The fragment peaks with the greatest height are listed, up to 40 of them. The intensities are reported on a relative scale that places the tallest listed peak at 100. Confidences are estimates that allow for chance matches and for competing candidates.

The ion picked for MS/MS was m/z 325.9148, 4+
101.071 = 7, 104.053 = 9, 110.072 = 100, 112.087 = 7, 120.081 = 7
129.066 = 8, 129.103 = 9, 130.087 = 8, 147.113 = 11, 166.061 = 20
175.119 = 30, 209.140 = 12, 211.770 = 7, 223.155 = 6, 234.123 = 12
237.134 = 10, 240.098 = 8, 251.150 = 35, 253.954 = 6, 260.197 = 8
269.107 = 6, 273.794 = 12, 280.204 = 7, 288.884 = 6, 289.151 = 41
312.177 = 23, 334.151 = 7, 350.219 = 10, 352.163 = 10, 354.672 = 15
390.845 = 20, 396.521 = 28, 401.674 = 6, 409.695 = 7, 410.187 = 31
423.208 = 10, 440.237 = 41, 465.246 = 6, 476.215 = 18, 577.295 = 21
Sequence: IHVDQMHQHR (confidence 99%)
Theoretical neutral mass: 1299.6255 Da
Mass error: +3.5 ppm
Backbone bonds with an ion: 9 of 9
From protein: Intraflagellar transport protein 57 homolog (IFT57, Q9NWB7)
Precursor neutral mass: 1299.630 Da
Residues the ladder does not order: none
Assigned peaks: 110.072: immonium H; 289.151: y(4)(2+); 440.237: y(3); 251.150: b(2); 410.187: y(6)-NH3(2+); 175.119: y(1); 396.521: y(9)(3+); 312.177: y(2); 577.295: y(4); 476.215: y(7)(2+); 354.672: y(5)(2+); 209.140: internal HV-CO; 352.163: internal HVD; 423.208: y(3)-NH3; 350.219: b(3); 237.134: internal HV; 104.053: immonium M; 101.071: immonium Q; 112.087: immonium R-NH3; 465.246: b(4); 269.107: internal MH; 223.155: a(2)

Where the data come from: Sample origin: Homo sapiens. The sample: strain: U2OS; material: cells; method: Q Exactive HF; fraction: F3. The proteins had been digested by trypsin. The data were collected using HCD fragmentation.